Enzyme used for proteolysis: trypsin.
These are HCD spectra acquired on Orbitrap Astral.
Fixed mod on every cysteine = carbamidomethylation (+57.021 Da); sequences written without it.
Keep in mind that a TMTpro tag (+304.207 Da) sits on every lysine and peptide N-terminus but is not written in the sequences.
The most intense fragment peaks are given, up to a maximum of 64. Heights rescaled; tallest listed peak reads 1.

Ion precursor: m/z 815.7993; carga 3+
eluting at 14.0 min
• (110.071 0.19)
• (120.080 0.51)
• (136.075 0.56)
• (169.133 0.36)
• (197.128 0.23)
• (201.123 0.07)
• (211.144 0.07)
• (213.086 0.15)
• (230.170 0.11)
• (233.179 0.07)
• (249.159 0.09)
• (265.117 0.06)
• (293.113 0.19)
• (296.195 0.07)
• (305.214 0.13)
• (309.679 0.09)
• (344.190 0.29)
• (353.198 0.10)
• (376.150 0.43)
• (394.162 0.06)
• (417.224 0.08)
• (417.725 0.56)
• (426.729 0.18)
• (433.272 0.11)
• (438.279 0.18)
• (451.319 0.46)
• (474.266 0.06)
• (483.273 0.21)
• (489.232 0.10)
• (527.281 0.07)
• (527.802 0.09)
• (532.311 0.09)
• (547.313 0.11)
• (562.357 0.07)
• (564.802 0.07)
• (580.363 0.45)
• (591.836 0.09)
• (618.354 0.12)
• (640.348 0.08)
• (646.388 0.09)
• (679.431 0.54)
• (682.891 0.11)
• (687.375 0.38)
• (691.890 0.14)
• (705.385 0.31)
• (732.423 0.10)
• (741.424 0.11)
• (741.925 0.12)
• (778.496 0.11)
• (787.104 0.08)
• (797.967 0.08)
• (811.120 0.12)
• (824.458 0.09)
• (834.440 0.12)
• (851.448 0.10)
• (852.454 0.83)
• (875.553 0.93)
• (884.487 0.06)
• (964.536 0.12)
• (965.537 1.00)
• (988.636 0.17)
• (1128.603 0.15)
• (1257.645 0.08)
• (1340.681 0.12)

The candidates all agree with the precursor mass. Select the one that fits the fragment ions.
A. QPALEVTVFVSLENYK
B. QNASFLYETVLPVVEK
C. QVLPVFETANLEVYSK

(B)
Ion matches (b and y): 2 for A, 15 for B and 3 for C.

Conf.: 99%
Peak labels:
451.319 y(1)
580.363 y(2)
679.431 y(3)
778.496 y(4)
875.553 y(5)
438.279 y(5)^2
988.636 y(6)
433.272 b(1)
547.313 b(2)
618.354 b(3)
705.385 b(4)
852.454 b(5)
965.537 b(6)
1128.603 b(7)
1257.645 b(8)
562.357 y(2)-18
732.423 y(10)-17^2
687.375 b(4)-18
834.440 b(5)-18
1340.681 b(9)-18
824.458 a(5)
169.133 int PV-28
197.128 int PV
201.123 int TV
211.144 int LP
265.117 int YE-28
293.113 int YE
296.195 int PVV
376.150 int YET-18
394.162 int YET
120.080 imm(F)
136.075 imm(Y)
305.214 intact tag